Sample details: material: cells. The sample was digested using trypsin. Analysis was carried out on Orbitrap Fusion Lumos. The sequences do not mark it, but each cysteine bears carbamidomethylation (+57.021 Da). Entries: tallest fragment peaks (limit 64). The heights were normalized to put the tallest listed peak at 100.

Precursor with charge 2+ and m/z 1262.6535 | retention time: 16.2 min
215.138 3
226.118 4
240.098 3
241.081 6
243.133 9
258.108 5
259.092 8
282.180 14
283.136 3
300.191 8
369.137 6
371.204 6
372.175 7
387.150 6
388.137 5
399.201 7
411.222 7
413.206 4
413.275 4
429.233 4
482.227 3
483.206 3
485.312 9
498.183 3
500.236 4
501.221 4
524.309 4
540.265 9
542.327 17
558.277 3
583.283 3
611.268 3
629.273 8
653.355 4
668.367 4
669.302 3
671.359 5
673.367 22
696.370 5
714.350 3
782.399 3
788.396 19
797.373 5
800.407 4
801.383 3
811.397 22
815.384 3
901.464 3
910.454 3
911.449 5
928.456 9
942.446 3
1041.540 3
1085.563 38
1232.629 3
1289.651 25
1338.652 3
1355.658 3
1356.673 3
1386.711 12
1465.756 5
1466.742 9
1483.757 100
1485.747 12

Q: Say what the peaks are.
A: y4 = 485.312; y6 = 673.367; y7 = 788.396; y10 = 1085.563; y11 = 1232.629; y12 = 1289.651; y13 = 1386.711; y14 = 1483.757; b3 = 300.191; b4 = 413.275; b6 = 671.359; b7 = 800.407; b8 = 928.456; b9 = 1041.540; y14-H2O = 1465.756; y14-NH3 = 1466.742; b3-H2O = 282.180; b5-H2O = 524.309; b6-H2O = 653.355; b7-H2O = 782.399; b8-H2O = 910.454; internal-LE-CO = 215.138; internal-PQ = 226.118; internal-EQ-H2O = 240.098; internal-EE-H2O = 241.081; internal-LE = 243.133; internal-EQ = 258.108; internal-EE = 259.092; internal-EEQ-H2O = 369.137; internal-LEE = 372.175; internal-EEQ = 387.150; internal-EEE = 388.137; internal-PPGF = 399.201; internal-SVLE = 429.233; internal-EEQL = 500.236; internal-LEEE = 501.221; internal-PPGFPS = 583.283

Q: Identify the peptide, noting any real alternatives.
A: LSVLEEEQLPPGFPSIDMGPQLK
Match probability: 99%

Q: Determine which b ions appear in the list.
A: b3, b4, b6, b7, b8 and b9.

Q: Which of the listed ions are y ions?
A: y4, y6, y7, y10, y11, y12, y13 and y14.

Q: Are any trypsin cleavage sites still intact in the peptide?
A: Zero missed sites.

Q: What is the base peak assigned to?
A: m/z 1483.757 is labelled y14, which refers to the last 14 residues (PPGFPSIDMGPQLK), charge 1+.